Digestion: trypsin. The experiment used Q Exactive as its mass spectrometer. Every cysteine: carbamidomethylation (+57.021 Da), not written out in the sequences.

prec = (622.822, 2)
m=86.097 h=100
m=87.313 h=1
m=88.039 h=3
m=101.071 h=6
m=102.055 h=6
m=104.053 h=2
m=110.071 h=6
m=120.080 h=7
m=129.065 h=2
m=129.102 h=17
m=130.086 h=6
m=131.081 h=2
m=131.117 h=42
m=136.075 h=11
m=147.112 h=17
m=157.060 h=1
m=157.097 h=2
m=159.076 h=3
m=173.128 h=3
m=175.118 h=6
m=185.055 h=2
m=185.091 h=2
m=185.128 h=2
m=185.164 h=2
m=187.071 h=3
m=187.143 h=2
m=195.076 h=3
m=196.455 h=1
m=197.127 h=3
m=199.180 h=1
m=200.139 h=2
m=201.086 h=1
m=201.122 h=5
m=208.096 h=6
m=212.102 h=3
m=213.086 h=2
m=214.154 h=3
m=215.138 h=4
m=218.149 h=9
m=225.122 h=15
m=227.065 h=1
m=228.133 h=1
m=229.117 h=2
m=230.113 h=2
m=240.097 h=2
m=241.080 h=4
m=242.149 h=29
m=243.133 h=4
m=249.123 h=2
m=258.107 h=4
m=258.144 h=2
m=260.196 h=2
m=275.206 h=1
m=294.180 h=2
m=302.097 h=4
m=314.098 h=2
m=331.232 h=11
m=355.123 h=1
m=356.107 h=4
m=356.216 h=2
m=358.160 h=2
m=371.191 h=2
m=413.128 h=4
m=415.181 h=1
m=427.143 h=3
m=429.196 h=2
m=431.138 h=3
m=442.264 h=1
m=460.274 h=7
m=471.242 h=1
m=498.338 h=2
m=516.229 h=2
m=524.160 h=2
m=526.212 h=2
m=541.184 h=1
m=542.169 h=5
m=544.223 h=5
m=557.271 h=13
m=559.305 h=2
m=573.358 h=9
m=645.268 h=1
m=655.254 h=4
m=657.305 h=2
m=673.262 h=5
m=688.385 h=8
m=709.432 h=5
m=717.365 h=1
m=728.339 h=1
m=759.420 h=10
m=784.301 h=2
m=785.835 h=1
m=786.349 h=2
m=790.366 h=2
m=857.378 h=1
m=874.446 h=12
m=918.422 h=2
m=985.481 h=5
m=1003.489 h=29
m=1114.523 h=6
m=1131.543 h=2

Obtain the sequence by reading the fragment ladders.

Taking the precursor at m/z 622.822 with its charge of 2+, we get a neutral mass of 1243.629 Da.

y ions read from the C-terminal end; the starting point is water plus a proton (19.018):
y1 147.112: +128.094 = K
y2 218.149: +71.037 = A
y3 331.232: +113.083 = L/I
y4 460.274: +129.042 = E
y5 573.358: +113.084 = L/I
y6 688.385: +115.027 = D
y7 759.420: +71.035 = A
y8 874.446: +115.026 = D
y9 1003.489: +129.043 = E
y10 1131.543: +128.054 = Q
From the last y ion up to MH+: 113.09 = L/I

b-ion ladder, read starting at the N-terminus, from a single proton (1.007):
b2 242.149: +241.142 = a gap (could be L/I + Q, in either order)
b3 371.191: +129.042 = E

With a calculated mass of 1243.630 Da, LQEDADLELAK is the matched peptide. The mass differences alone cannot distinguish L from I.

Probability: 99%
Matched peaks:
86.097,imm L/I
88.039,imm D
101.071,imm Q
102.055,imm E
129.102,y1-18
130.086,y1-17
147.112,y1
159.076,DA-28 internal
185.128,LA internal
187.071,DA internal
200.139,y2-18
201.122,y2-17
214.154,a2
215.138,LE-28 internal
218.149,y2
225.122,b2-17
229.117,DL internal
230.113,QE-28 internal
240.097,QE-18 internal
242.149,b2
243.133,LE internal
258.107,QE internal
302.097,DAD internal
331.232,y3
356.216,LEL internal
358.160,DLE internal
371.191,b3
415.181,DADL internal
429.196,ADLE internal
431.138,EDAD internal
442.264,y4-18
460.274,y4
471.242,DLEL internal
557.271,y10-18^2+
573.358,y5
655.254,b6-17
688.385,y6
759.420,y7
874.446,y8
985.481,y9-18
1003.489,y9
1114.523,y10-17
1131.543,y10